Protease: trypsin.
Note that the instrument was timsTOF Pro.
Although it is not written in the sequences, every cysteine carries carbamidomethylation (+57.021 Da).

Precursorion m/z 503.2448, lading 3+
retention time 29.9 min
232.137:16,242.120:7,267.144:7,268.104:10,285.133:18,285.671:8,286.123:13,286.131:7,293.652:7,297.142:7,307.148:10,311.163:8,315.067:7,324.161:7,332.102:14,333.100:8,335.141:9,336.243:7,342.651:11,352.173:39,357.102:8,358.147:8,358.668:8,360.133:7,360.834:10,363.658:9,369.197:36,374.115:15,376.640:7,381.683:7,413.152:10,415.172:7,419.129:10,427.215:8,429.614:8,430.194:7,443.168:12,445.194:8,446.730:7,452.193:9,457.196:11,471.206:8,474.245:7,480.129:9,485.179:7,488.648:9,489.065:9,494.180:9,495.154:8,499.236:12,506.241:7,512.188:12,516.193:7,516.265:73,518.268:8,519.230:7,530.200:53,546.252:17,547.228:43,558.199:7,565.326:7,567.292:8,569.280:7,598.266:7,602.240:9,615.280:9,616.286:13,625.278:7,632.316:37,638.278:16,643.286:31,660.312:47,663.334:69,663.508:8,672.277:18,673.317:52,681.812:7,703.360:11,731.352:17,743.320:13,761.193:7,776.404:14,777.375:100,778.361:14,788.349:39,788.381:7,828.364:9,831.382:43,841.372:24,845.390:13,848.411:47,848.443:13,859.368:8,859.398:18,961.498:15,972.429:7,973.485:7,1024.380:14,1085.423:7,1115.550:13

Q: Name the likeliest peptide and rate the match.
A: KSCGNLANFFHGR
Estimated probability: 99%
Could also be: none in contention

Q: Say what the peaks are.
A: [(777.38, "y6+"), (516.27, "y4+"), (663.33, "y5+"), (530.20, "b5-NH3+"), (848.41, "y7+"), (660.31, "b6+"), (831.38, "y7-NH3+"), (547.23, "b5+"), (352.17, "y3-NH3+"), (632.32, "a6+"), (369.20, "y3+"), (643.29, "b6-NH3+"), (285.13, "internal FH"), (731.35, "b7+"), (232.14, "y2+"), (638.28, "y11-NH3++"), (961.50, "y8+"), (332.10, "internal CGN"), (845.39, "b8+"), (1115.55, "y10-NH3+"), (499.24, "y4-NH3+"), (419.13, "internal SCGN"), (828.36, "b8-NH3+"), (358.15, "b3-H2O+"), (519.23, "a5+"), (415.17, "b4-H2O+"), (681.81, "y12-NH3++")]

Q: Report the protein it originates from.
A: Complement system-related protein RCA1-2 (A0A5Q2UAB5, Cyprinus carpio), residues 408 to 420 (shared; other genes: 8).

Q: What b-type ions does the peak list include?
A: b5, b6, b7 and b8.

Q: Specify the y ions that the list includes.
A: y2, y3, y4, y5, y6, y7 and y8.

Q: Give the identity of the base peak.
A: m/z 777.375 is y6+: the last 6 residues (NFFHGR), charge 1+.